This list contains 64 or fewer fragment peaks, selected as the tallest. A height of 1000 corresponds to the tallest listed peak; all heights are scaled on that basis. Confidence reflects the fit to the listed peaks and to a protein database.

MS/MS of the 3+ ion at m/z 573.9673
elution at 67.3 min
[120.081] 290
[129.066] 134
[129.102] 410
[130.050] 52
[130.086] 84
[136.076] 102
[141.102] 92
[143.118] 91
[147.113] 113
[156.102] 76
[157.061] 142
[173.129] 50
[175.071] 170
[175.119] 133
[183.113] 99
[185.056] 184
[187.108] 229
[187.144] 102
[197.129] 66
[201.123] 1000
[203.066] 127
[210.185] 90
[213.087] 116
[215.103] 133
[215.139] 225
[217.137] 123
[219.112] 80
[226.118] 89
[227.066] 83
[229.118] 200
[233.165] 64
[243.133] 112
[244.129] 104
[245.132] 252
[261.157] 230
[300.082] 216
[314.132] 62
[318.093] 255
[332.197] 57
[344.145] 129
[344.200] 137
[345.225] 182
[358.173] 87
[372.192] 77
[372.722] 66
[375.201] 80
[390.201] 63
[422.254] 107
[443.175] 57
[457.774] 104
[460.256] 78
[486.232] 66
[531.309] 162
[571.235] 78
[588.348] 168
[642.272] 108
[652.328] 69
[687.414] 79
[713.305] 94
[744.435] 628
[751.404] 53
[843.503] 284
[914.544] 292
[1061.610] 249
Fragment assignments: y1+ (175.119), y3+ (345.225), y4+ (460.256), y5+ (588.348), y6+ (687.414), y7+ (744.435), y7++ (372.722), y8+ (843.503), y8++ (422.254), y9+ (914.544), y9++ (457.774), y10+ (1061.610), y10++ (531.309), b2+ (203.066), b3+ (318.093), b2-H2O+ (185.056), b3-H2O+ (300.082), a2+ (175.071), int IFA (332.197), int DVE (344.145), int EIF-H2O (372.192), int FAVG (375.201), int EIF (390.201), imm. F (120.081)
Call: N(deam)SDVEIFAVGVKDAVR (prob. 99%)
Chemical formula: C75H122N20O26
Calculated monoisotopic mass: 1718.8839 Da
Precursor mass error: -2.2 ppm
Backbone bonds with an ion: 11 of 15
From protein: Collagen alpha-1(XII) chain (COL12A1, Q99715)
Taxon: Homo sapiens
Neutral mass: 1718.880 Da
Order not shown by the fragments: N1-S2, V4-I6, A14-V15

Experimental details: Species sampled: Homo sapiens. Proteome profiling of primary human endothelial cells and fibroblasts stimulated with interleukin 1-beta, fractionated into secreted, cytoplasmic and nuclear proteins, to define cell type-specific inflammatory signatures. This dataset holds the secreted proteins (supernatant) of untreated dermal fibroblasts, in three biological replicates, each injected twice. Experimental condition: strain: normal human dermal fibroblasts (primary); material: cell culture supernatant (secreted proteins); treatment: untreated control; method: label-free DDA, Q Exactive. The sample was digested using trypsin. Fragmentation was done with HCD.